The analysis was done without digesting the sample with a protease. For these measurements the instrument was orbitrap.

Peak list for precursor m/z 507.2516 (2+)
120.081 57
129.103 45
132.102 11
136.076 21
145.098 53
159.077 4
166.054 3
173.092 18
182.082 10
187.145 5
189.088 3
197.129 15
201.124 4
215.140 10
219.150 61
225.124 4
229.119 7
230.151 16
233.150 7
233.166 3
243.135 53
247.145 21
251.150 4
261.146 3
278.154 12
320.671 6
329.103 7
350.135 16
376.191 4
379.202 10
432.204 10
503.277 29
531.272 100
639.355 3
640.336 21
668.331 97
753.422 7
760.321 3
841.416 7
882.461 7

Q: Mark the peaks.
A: {"278.154": "y2 +KM", "379.202": "y3 +T", "639.355": "y5 +FI", "841.416": "y7 +SD", "173.092": "b2 +TA", "145.098": "a2", "350.135": "int(SDF)", "376.191": "int(DFI)", "120.081": "imm. F"}

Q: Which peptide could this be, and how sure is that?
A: {"TASDFITKM": "98%"}

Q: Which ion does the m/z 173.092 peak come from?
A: Ion: b2. m/z: 173.092. Corresponds to the first 2 residues (TA), charge 1+.

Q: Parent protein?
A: Gelsolin (GSN, P06396), residues 361 to 369.

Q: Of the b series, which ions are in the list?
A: b2.

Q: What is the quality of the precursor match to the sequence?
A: The expected m/z is 507.2522, making the error -1.3 ppm.